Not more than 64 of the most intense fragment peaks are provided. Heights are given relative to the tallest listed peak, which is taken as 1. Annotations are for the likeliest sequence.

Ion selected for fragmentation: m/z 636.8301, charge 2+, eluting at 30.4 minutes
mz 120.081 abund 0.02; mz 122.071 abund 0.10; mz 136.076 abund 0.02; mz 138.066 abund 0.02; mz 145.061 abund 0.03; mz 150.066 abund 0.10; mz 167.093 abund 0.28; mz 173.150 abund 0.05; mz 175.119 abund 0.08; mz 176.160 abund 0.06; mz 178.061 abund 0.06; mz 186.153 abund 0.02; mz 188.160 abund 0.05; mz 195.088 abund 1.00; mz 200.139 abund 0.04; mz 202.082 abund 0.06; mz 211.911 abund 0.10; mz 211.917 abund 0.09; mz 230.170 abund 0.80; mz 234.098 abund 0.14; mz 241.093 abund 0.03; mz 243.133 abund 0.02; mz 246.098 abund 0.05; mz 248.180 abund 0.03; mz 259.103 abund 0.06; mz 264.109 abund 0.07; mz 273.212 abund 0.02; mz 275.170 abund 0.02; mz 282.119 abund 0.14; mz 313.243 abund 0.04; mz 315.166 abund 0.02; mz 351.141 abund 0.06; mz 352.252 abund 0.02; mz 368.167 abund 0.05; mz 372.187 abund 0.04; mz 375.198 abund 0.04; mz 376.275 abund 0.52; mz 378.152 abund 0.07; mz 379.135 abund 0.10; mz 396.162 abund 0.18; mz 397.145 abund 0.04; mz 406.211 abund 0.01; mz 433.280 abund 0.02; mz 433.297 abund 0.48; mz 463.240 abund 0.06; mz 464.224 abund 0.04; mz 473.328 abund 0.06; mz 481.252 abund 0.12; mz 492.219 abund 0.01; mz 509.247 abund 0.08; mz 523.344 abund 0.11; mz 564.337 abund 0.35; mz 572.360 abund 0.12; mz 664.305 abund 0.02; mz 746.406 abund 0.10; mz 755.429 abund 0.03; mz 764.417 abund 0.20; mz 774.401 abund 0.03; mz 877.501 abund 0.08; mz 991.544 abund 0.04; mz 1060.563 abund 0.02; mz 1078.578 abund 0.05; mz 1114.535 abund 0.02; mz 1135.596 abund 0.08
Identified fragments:
145.06: int GS
167.09: a2
195.09: b2
202.08: int SN
230.17: intact tag
241.09: int GSN-H2O
243.13: int LE
259.10: int GSN
264.11: b3-H2O
282.12: b3
315.17: int SNL
368.17: a4
372.19: int GSNL
376.28: y1
378.15: b4-H2O
379.14: b4-NH3
396.16: b4
433.30: y2
481.25: a5
492.22: b5-NH3
509.25: b5
564.34: y3
746.41: y5-H2O
764.42: y5
877.50: y6
991.54: y7
1060.56: y8-H2O
1078.58: y8
1135.60: y9
Suggested sequence: HGSNLEAMGK[TMT6plex] (high)
Modifications: a TMT 6/10/11-plex tag on K10 | Molecular formula: C50[13C]4H90N15[15N]O17S | Theoretical neutral mass: 1271.6495 Da | Error: -3.0 ppm | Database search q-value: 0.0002 | Precursor neutral mass: 1271.646 Da | Stretches of unproven order: E6-A7

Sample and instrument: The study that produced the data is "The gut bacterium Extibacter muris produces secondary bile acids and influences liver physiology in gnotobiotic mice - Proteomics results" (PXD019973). The sample material stems from Mus musculus. Sample conditions: material: liver. The digesting enzyme was trypsin. Run on Q Exactive HF.